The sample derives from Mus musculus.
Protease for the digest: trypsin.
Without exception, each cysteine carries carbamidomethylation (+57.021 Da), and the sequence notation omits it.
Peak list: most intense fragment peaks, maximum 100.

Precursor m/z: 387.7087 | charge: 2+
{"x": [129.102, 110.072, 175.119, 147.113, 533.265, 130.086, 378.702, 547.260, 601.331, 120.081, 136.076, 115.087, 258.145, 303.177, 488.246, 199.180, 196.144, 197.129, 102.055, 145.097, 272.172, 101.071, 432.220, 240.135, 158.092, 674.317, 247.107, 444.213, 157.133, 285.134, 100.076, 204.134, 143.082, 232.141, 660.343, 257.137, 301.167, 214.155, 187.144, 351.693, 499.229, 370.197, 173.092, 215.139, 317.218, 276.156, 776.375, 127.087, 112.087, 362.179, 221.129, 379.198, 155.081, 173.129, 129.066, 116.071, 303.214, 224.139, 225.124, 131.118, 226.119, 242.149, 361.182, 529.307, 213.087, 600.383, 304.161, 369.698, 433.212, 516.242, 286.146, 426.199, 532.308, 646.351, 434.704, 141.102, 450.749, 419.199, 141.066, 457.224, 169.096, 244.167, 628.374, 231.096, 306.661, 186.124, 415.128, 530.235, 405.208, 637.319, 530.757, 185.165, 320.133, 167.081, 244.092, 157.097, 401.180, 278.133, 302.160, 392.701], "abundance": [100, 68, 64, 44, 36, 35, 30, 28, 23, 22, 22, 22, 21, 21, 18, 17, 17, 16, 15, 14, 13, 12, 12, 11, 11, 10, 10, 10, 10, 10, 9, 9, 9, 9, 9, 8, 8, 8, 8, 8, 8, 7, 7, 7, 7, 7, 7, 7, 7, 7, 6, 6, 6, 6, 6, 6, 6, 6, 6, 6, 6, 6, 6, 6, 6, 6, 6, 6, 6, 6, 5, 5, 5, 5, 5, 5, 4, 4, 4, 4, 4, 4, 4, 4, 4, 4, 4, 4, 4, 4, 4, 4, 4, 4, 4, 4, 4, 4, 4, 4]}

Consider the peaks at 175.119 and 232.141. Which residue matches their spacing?
The match is glycine (G): gap 57.022, residue mass 57.021.

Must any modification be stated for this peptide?
No, none to report.

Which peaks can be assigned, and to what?
y1+ +R 175.119
y2+ +G 232.141
y3+ +A 303.177
y4+ +E 432.220
y5+ +T 533.265
y6+ +L 646.351
b2+ +QL 242.149
y1-NH3+ 158.092
y5-NH3+ 516.242
b2-H2O+ 224.139
b2-NH3+ 225.124
a1+ 101.071
a2+ 214.155
parent-H2O++ 378.702
parent-NH3++ 379.198
imm E 102.055
imm R-NH3 112.087

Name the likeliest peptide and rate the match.
QLTEAGR
Match confidence: very high

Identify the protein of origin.
Protein FAM151A (Fam151a, Q8QZW3), residues 163 to 169.

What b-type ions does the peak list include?
b2.

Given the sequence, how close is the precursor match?
The deviation from the calculated m/z of 387.7089 is -0.4 ppm.

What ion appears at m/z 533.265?
You are looking at y5+ at m/z 533.265, which corresponds to the last 5 residues (TEAGR), charge 1+.